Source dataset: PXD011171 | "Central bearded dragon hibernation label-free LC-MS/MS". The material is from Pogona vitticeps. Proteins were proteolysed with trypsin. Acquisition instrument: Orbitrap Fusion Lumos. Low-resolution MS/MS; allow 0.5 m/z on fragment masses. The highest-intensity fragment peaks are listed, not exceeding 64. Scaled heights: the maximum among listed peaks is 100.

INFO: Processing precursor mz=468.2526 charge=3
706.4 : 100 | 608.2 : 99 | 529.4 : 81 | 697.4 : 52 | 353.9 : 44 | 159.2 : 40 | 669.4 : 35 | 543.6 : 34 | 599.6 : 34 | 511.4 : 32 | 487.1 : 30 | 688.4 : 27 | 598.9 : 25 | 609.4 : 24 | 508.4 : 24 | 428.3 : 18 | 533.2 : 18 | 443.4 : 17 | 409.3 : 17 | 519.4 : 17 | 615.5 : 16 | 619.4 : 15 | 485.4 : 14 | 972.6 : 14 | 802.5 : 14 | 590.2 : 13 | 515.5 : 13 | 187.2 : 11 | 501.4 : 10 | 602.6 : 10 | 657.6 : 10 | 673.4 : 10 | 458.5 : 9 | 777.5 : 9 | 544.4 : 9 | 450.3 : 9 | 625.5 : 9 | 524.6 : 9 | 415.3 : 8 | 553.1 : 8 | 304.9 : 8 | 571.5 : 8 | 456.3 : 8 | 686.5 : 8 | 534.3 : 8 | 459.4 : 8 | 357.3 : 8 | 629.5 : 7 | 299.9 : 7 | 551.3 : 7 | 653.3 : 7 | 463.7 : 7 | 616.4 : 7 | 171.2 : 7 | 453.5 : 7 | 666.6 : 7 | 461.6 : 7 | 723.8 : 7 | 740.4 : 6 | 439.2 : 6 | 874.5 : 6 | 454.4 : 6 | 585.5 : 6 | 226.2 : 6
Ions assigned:
y(3) 409.3
y(4) 508.4
y(5) 609.4
y(6) 706.4
y(6)^2 353.9
y(7) 777.5
y(8) 874.5
y(10)^2 553.1
b(4) 428.3
b(5) 529.4
b(7) 697.4
b(11)^2 571.5
y(6)-H2O 688.4
b(5)-H2O 511.4
b(6)-H2O^2 304.9
b(9)-H2O^2 439.2
Proposed peptide: RAAETPAPTVFSR (99%)
PTMs: none | Monoisotopic mass: 1401.7365 Da | Mass error: -0.3 ppm | Matched intensity: 40% | Backbone bonds with an ion: 9 of 12 | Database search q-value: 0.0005 | Protein: Adenosine 5'-monophosphoramidase HINT2 (HINT2, A0ABM5FUY4) | Species: Pogona vitticeps | Observed mass: 1401.736 Da | Stretches of unproven order: R1-A3, S12-R13